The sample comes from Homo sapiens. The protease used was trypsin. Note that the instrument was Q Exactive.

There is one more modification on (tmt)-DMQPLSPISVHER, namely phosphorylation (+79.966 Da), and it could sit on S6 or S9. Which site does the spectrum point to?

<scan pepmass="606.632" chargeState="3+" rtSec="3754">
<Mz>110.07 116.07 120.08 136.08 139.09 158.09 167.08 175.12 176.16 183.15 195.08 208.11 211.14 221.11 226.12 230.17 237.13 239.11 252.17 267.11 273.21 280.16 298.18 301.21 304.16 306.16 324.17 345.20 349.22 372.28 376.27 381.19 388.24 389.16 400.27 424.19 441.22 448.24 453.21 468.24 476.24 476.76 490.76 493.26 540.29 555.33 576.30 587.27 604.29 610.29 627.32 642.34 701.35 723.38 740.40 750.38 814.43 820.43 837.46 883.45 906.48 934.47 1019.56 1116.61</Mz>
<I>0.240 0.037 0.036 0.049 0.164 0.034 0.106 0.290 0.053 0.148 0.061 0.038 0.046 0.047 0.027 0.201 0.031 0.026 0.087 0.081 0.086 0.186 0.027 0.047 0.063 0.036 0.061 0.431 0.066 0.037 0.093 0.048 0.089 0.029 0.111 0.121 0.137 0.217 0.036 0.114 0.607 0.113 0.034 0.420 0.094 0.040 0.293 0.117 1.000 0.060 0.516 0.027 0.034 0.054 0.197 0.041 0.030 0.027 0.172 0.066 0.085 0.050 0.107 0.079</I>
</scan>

The modification is on S6: (tmt)-DMQPLS(ph)PISVHER. On the basis of y5 at 627.32, y6 at 740.40 and y7 at 837.46, the site that fits is S6, not S9.

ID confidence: 99%
Annotated peaks: b3 at 604.29; b2 at 476.24; y5 at 627.32; b1 at 345.20; a3 at 576.30; y1 at 175.12; H immonium at 110.07; a2 at 448.24; whole tag at 230.17; y6 at 740.40; internal PIS-H2O at 280.16; y7 at 837.46; internal PL-CO at 183.15; y3 at 441.22; y3-NH3 at 424.19; b3-NH3 at 587.27; y9-H3PO4 at 1019.56; y4 at 540.29; y8-H3PO4 at 906.48; internal HE at 267.11; y10-H3PO4 at 1116.61; b6-H3PO4 at 883.45; y2 at 304.16; internal SVH at 324.17; y5-NH3 at 610.29; y6-NH3 at 723.38; y3²⁺ at 221.11; internal PL at 211.14; internal SVH-H2O at 306.16; internal SVHE at 453.21; y1-NH3 at 158.09; b4 at 701.35; internal VH at 237.13; b5 at 814.43; y7-NH3 at 820.43; internal PIS at 298.18; internal QP at 226.12; internal HE-CO at 239.11